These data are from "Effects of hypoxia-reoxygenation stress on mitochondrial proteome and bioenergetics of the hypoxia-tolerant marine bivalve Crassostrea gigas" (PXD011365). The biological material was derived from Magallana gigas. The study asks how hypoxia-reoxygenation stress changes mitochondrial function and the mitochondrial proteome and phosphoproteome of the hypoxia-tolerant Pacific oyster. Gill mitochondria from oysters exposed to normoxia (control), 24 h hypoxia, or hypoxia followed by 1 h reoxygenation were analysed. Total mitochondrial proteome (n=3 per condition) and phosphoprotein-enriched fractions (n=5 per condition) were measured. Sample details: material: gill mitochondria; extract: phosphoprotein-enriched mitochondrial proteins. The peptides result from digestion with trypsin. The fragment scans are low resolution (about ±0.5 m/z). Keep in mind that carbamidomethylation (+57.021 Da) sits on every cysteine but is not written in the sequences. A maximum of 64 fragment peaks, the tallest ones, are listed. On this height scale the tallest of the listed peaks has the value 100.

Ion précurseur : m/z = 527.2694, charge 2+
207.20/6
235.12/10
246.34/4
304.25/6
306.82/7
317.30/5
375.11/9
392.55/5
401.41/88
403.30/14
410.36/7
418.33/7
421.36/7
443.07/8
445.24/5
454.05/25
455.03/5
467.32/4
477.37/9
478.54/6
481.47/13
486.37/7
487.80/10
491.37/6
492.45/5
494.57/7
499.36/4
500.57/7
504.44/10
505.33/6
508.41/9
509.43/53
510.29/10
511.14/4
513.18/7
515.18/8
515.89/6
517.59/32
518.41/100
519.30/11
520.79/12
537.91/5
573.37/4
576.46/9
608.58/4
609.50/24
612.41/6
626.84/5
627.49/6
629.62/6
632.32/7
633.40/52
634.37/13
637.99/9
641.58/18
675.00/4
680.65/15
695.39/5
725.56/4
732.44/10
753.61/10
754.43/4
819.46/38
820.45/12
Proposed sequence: FSSVTNTAAR (very high)
Modifications: none; Molecular formula: C44H72N14O16; Precursor mass error: -0.8 ppm; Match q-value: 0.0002
Fragment assignments:
mz,ion
246.34,y2
418.33,y4
633.40,y6
732.44,y7
819.46,y8
454.05,y9²⁺
235.12,b2
421.36,b4
304.25,b3-H2O
403.30,b4-H2O
207.20,a2
518.41,p-H2O²⁺
634.37,y6 isotope
820.45,y8 isotope